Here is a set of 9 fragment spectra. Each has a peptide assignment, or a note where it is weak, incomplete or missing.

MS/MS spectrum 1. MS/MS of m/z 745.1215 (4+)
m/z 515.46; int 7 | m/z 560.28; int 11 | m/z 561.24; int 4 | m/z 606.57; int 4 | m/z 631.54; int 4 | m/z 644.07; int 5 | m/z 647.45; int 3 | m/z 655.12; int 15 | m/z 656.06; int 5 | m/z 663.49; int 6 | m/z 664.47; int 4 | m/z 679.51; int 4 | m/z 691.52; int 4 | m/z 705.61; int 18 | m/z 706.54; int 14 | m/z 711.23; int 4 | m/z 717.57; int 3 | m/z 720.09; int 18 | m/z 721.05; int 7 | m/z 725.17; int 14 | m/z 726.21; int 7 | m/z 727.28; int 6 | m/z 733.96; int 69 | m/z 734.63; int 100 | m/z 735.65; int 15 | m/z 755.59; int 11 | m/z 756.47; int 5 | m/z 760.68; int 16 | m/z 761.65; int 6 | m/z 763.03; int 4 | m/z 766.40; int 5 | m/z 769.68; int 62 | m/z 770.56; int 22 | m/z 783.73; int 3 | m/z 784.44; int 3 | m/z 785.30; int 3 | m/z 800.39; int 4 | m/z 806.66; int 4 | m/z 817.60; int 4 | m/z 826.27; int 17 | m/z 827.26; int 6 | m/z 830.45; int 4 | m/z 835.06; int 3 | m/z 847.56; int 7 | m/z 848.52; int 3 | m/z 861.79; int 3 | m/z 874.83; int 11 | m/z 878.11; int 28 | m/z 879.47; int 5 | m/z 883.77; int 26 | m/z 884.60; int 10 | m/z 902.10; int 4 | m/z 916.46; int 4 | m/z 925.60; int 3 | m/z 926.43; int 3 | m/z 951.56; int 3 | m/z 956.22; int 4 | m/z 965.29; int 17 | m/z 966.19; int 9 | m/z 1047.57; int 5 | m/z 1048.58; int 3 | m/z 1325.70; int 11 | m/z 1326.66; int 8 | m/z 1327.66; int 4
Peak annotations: {"y15(2+)": 733.96, "y16(2+)": 769.68, "y18(2+)": 883.77, "b13(2+)": 720.09, "y14(2+)": 705.61, "y17(2+)": 826.27, "y19(2+)": 965.29, "y16-18(2+)": 760.68, "y13(2+)": 655.12, "y15-18(2+)": 725.17, "b14(2+)": 755.59, "b12": 1325.70, "b5": 560.28, "b12 iso1": 1326.66, "b8": 847.56, "b10": 1047.57, "b5 iso1": 561.24, "b9-18": 916.46, "b8-17": 830.45, "b6": 647.45, "b8 iso1": 848.52, "b10 iso1": 1048.58}
Best hit: MNSQVSSLSLYDIAGTPGVAADVSHINTK via the M+2 peak (90%)
Modified residues: none
Bonds covered: 10 of 28
Order not shown by the fragments: M1-V5, S7-L8, S9-L10, P17-K29

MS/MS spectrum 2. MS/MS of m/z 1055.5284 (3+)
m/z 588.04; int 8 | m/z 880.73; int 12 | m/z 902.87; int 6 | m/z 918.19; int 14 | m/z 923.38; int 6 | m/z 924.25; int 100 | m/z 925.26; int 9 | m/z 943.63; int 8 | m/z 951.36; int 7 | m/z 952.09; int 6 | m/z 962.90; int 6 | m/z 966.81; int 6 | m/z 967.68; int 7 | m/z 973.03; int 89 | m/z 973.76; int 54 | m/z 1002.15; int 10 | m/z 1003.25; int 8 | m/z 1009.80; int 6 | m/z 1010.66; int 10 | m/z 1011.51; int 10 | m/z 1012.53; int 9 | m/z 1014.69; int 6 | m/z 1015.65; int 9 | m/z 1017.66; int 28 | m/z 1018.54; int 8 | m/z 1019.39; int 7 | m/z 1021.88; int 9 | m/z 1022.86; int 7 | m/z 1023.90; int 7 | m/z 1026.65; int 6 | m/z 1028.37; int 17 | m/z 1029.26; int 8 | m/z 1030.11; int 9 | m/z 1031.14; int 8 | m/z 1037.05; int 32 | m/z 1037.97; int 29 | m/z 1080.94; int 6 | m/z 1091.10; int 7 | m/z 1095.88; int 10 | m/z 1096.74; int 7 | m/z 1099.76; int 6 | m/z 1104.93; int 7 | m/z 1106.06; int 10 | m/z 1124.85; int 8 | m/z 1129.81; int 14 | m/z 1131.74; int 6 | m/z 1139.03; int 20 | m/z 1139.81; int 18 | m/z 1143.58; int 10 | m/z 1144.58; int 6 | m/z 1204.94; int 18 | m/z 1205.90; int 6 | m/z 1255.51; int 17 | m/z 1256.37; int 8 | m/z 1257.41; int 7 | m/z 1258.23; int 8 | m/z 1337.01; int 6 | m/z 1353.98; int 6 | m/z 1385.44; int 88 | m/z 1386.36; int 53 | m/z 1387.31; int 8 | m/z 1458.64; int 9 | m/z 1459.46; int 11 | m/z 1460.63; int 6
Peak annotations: none made
Best hit: none found

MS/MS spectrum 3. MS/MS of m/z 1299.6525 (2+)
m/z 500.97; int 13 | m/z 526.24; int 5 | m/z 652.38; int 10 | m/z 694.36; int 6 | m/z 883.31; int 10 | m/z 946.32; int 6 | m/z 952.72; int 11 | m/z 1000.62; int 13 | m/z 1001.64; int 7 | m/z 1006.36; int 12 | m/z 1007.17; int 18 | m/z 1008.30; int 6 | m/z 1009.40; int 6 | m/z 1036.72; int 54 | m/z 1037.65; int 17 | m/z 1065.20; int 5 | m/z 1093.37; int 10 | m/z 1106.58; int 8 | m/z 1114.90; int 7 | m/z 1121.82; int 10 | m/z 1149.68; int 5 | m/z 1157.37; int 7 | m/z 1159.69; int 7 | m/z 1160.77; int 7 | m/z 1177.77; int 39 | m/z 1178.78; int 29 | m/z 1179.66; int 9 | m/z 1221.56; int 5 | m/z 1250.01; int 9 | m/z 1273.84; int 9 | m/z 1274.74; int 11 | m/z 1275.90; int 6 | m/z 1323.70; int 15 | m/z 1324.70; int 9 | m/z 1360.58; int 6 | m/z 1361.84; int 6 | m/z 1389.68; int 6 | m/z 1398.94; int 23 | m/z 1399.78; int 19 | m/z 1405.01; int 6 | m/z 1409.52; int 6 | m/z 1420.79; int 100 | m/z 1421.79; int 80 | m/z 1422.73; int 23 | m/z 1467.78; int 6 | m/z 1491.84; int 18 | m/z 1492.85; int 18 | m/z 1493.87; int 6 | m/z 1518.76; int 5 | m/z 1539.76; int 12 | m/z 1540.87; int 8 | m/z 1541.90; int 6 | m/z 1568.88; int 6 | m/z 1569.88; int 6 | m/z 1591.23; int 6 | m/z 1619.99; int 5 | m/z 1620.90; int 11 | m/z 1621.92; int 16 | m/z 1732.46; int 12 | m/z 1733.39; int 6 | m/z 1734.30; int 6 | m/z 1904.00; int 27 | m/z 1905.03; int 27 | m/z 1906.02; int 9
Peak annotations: {"y13": 1420.79, "y13 iso1": 1421.79, "y20(2+)": 1036.72, "b13": 1177.77, "b13 iso1": 1178.78, "y18": 1904.00, "y18 iso1": 1905.03, "y14": 1491.84, "y14 iso1": 1492.85, "y12": 1323.70, "y9": 1000.62, "y15": 1620.90, "b14": 1274.74, "y18(2+)": 952.72, "y21(2+)": 1093.37, "y22(2+)": 1121.82, "y12 iso1": 1324.70, "b12": 1106.58, "y9 iso1": 1001.64, "y23(2+)": 1157.37, "b13-18": 1159.69, "b8": 694.36, "b14 iso1": 1275.90, "b6": 526.24, "a13": 1149.68}
Best hit: GVQAGLPAPSVEAPPPEQMQAAAQPR via the M+1 peak (90%)
Modified residues: none
Bonds covered: 10 of 25
Organism: Chlamydomonas reinhardtii
Order not shown by the fragments: G1-Q3, P7-A8, P9-V11, P15-E17, Q18-R26

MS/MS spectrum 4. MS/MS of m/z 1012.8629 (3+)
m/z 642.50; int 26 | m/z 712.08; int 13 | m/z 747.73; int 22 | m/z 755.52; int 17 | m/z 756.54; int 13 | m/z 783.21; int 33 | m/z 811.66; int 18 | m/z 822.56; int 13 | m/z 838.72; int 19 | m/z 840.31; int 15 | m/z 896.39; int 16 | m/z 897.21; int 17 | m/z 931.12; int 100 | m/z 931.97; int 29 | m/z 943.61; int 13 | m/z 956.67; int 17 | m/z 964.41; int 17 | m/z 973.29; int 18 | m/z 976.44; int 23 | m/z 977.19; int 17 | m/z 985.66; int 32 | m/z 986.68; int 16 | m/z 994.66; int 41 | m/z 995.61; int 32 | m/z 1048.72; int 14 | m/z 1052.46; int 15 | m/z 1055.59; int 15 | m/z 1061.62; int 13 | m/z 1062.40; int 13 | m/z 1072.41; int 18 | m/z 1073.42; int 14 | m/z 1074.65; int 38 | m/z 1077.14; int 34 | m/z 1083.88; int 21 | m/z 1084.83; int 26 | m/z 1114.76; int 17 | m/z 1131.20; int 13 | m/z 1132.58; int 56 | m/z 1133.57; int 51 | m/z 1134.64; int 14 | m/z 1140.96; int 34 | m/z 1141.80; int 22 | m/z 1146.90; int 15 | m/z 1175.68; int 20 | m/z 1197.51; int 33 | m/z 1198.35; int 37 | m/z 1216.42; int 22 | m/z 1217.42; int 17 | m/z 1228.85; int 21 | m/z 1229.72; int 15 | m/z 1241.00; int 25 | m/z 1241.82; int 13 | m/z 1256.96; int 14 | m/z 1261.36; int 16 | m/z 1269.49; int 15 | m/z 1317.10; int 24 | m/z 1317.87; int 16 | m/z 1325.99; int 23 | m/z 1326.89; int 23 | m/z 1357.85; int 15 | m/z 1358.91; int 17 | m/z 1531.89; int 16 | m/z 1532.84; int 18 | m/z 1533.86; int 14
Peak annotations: {"b22(2+)": 1140.96, "b15(2+)": 783.21, "b23(2+)": 1197.51, "y6": 642.50, "b18(2+)": 976.44, "b26(2+)": 1325.99, "b14(2+)": 747.73, "b21(2+) or y11": 1083.88, "y7": 755.52, "y13": 1357.85, "b9": 1052.46, "b25(2+)": 1269.49, "b20(2+)": 1048.72, "b13(2+)": 712.08}
Best hit: IAFVEFHHAEGALAALNC[Carbamidomethyl]SGALLGSLPIR via the M+2 peak (75%) / IAFVEFHHAEGALAALN[Deamidated]C[Carbamidomethyl]SGALLGSLPIR via the M+1 peak (5%)

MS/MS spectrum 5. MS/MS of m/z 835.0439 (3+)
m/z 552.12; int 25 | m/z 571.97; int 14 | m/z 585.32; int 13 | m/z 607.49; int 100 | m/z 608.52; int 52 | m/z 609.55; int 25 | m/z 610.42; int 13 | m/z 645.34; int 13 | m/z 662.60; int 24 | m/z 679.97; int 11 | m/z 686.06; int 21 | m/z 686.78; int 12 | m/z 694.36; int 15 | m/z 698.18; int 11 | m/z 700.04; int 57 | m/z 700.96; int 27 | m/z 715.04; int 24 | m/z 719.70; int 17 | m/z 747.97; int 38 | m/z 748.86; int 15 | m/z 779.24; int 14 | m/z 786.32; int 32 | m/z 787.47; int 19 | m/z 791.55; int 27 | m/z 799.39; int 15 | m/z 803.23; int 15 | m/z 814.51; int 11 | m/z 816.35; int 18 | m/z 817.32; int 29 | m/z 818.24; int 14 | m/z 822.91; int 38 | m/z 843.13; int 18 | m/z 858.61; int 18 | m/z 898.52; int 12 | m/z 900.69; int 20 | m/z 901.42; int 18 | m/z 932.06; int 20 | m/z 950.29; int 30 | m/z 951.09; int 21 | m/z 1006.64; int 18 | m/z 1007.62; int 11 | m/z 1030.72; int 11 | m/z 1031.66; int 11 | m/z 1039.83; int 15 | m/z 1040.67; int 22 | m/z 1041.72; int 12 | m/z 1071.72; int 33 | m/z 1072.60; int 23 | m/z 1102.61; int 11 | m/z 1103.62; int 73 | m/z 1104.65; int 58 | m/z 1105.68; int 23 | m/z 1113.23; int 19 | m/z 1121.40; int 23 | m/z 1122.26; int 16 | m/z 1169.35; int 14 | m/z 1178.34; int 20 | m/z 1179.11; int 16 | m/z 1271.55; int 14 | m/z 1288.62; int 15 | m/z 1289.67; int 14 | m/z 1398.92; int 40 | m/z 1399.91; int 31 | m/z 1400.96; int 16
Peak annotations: {"y10(2+)": 607.49, "y19(3+)": 747.97, "y18(2+)": 1071.72, "y6": 786.32, "y16(2+)": 950.29, "b7": 817.32, "y4": 552.12, "y15(2+)": 900.69, "y6 iso1": 787.47, "y7": 901.42, "y14(2+)": 843.13, "b15(2+)": 858.61, "b11": 1288.62, "b18(2+)": 1039.83, "b7-18": 799.39, "b11 iso1": 1289.67, "b7 iso1": 818.24}
Best hit: EMVNEVDKNNDGRVDYAEFEK via the M+2 peak (95%)
Modified residues: none
Bonds covered: 10 of 20
Organism: Chlamydomonas reinhardtii
Order not shown by the fragments: E1-M2, N4-E5, K8-D11, G12-V14, Y16-A17, F19-K21

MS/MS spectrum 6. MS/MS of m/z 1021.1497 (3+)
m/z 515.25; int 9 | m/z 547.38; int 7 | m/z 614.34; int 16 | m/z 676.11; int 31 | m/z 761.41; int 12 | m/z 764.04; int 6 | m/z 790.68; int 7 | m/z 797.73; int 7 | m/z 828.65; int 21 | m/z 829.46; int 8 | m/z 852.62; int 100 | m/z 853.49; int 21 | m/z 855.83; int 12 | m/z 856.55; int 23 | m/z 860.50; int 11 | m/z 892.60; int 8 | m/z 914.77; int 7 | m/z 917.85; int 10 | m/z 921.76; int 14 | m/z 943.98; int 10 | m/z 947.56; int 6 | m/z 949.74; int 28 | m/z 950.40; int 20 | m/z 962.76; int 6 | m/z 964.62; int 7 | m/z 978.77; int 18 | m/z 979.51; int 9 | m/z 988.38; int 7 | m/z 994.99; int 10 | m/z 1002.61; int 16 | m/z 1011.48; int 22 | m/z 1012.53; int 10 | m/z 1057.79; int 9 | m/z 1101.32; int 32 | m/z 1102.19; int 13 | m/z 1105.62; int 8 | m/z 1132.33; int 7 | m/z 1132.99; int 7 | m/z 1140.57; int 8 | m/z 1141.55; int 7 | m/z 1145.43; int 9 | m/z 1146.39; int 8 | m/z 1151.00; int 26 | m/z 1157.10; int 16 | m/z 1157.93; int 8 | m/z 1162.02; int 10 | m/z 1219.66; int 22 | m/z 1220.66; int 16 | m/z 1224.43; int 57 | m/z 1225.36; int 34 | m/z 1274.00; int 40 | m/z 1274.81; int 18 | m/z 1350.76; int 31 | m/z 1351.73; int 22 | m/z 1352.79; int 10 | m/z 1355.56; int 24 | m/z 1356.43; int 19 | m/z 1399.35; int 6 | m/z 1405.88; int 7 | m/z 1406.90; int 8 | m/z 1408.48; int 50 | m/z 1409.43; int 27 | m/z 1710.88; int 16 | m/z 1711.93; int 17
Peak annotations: {"y23(2+)": 1224.43, "b26(2+)": 1408.48, "y24(2+)": 1274.00, "y21(2+)": 1101.32, "y12 or b25(2+)": 1350.76, "y12(2+)": 676.11, "y22(2+)": 1151.00, "y25(2+)": 1355.56, "y9": 1011.48, "y17(2+)": 950.40, "y18(2+)": 978.77, "b16 iso1": 1711.93, "b16": 1710.88, "b5": 614.34, "b16(2+)": 855.83, "b6": 761.41, "b7": 860.50, "y9 iso1": 1012.53, "b4": 515.25, "y20(2+)": 1057.79, "y10": 1140.57, "b10": 1105.62, "y16(2+)": 914.77, "y5": 547.38, "b8": 947.56, "b26-18(2+)": 1399.35}
Best hit: VDHYVFVSSAGAYKADPIEPMHVEGDAR via the M+1 peak (99%)
Modified residues: none
Bonds covered: 14 of 27
Organism: Chlamydomonas reinhardtii
Order not shown by the fragments: V1-H3, S9-A10, Y13-D16, P17-I18, P20-V23, E24-D26, A27-R28

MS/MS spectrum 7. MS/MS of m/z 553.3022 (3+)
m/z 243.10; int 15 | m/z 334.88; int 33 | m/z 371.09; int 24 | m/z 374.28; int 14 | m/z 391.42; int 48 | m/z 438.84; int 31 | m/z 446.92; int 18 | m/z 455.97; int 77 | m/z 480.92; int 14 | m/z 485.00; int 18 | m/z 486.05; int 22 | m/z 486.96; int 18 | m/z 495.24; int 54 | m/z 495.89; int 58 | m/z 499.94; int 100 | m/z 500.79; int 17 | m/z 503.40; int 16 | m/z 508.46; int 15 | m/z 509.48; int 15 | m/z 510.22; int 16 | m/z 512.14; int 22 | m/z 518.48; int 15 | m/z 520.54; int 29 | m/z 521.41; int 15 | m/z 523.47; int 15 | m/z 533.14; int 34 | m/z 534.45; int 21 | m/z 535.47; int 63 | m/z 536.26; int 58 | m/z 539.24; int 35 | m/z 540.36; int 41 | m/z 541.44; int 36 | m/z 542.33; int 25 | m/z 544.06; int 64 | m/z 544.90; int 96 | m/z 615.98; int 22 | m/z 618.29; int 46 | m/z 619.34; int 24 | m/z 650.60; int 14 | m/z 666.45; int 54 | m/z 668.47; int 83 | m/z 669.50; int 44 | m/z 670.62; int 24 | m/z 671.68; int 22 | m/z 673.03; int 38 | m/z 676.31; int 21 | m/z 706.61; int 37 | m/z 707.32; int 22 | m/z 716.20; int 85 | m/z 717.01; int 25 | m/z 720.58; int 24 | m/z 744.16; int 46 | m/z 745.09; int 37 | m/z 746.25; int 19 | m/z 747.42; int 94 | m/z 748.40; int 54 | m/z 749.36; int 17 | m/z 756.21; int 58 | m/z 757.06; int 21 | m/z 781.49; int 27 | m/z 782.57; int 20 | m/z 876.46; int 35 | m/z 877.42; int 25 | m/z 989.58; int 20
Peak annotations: {"y7": 747.42, "y13(2+)": 716.20, "b6": 668.47, "b8(2+)": 455.97, "b14(2+)": 756.21, "y9(2+)": 495.24, "y7 iso1": 748.40, "b7(2+)": 391.42, "y6": 618.29, "b6 iso1": 669.50, "b5": 540.36, "b13(2+)": 706.61, "y8": 876.46, "y8(2+)": 438.84, "b9(2+)": 520.54, "b7": 781.49, "y8 iso1": 877.42, "y6 iso1": 619.34, "y11(2+)": 615.98, "y9": 989.58, "b8-18(2+)": 446.92, "y5": 503.40, "y7(2+)": 374.28}
Best hit: LISLLQLEEDDAAVK via the M+1 peak (99%)
Modified residues: none
Bonds covered: 10 of 14
Organism: Chlamydomonas reinhardtii
Order not shown by the fragments: S3-L4, D11-A13

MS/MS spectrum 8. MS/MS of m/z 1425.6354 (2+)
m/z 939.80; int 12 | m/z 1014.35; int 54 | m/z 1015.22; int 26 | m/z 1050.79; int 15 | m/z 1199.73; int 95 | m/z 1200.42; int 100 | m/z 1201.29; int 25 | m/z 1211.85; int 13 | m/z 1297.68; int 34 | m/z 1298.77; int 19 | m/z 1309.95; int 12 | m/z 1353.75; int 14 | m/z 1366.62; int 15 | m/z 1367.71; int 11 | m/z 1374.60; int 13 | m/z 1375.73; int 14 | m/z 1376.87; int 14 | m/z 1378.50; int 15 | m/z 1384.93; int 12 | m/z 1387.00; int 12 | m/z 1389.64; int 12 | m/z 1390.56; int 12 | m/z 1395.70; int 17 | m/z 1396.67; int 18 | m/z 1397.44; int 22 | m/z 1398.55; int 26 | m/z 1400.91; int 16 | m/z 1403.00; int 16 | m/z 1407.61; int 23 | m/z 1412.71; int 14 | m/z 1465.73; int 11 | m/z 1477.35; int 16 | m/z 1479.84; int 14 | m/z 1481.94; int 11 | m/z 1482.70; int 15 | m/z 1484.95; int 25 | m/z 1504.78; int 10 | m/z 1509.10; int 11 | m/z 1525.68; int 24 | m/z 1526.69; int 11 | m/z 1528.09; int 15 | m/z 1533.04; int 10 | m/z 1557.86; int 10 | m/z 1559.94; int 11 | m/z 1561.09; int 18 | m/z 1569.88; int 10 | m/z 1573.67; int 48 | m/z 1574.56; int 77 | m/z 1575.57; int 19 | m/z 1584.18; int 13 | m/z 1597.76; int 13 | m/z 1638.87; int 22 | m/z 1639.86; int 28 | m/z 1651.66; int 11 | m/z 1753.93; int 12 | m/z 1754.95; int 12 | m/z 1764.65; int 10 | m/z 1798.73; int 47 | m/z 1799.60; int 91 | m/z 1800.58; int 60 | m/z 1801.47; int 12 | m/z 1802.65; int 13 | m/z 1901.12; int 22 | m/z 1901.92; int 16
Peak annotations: {"y11": 1297.68, "y13": 1525.68, "y14": 1638.87, "y16": 1901.12, "y11 iso1": 1298.77, "y12-17 iso1": 1396.67, "y12-17": 1395.70, "y23(2+)": 1375.73, "y12": 1412.71, "y15": 1753.93, "y15 iso1": 1754.95, "y13 iso1": 1526.69}
Best hit: VEEYADEIFDLLDNGAHMYFC[Carbamidomethyl]GLK via the M+1 peak (80%)

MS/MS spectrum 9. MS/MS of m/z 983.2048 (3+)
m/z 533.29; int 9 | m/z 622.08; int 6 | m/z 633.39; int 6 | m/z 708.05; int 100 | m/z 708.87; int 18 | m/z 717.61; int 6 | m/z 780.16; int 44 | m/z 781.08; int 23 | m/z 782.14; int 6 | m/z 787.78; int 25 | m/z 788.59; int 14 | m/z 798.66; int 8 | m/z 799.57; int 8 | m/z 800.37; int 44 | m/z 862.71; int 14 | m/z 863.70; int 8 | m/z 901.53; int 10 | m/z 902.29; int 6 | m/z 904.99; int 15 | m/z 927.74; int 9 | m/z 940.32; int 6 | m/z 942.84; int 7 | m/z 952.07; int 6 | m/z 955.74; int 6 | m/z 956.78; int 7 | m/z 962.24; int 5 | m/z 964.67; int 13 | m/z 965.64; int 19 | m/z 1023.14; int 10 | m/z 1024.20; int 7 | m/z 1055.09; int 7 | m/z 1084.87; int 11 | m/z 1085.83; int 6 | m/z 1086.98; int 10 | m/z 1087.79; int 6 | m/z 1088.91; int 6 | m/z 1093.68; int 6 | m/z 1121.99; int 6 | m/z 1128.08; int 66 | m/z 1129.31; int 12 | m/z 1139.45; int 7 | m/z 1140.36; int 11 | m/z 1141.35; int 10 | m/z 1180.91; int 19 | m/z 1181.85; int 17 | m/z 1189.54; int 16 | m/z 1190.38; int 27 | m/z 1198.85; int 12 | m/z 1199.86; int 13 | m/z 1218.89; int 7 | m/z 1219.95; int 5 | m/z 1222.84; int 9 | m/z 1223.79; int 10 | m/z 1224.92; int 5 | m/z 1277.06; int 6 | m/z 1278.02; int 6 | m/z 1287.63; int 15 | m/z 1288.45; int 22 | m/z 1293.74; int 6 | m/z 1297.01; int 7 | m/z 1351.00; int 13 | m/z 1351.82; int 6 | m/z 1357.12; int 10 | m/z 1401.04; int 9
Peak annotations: {"b13-18(2+)": 708.05, "y21(2+)": 1189.54, "y23(2+)": 1287.63, "b16(2+) or y15(2+)": 862.71, "b24(2+)": 1351.00, "y19(2+)": 1084.87, "b11 or y10": 1222.84, "b14(2+)": 798.66, "b18(2+)": 955.74, "y9": 1093.68, "y11": 1293.74}
Best hit: KDKPVPLPLPHPLYGAEGQQ[Deamidated]IC[Carbamidomethyl]LFVK via the M+2 peak (20%) / KDKPVPLPLPHPLYGAEGQ[Deamidated]QIC[Carbamidomethyl]LFVK via the M+2 peak (15%)

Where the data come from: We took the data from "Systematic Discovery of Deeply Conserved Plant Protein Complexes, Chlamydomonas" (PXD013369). Organism of origin: Chlamydomonas reinhardtii. Conditions of this sample: run type: fraction series; strain: UTEX 2337 (cell wall-less); material: whole cells; extract: nuclear extract (CelLytic PN kit); method: size exclusion fractionation (BioSep-SEC-s4000), Orbitrap Fusion; fraction: 34. Digestion: trypsin. Expect fragment mass errors of up to 0.5 m/z.